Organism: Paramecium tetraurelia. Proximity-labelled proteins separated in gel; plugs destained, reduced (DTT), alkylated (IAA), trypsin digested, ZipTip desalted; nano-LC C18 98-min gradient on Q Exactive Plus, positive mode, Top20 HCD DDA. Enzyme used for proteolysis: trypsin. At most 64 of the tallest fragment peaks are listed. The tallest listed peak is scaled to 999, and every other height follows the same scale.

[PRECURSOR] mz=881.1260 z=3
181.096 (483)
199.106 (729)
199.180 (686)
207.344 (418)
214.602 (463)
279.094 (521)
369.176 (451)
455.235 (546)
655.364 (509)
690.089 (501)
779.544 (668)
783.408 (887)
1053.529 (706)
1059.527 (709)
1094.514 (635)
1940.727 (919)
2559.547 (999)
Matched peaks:
* 455.235 = y3
* 655.364 = y5
* 783.408 = y6
* 1053.529 = y9
* 1059.527 = y19 2+
* 199.180 = a2
Potential peptides:
* LLPTVSSVQM[+15.9949]ISTSQAAQQSINH[+57.0215]K, 0.40
Measured neutral mass: 2640.356 Da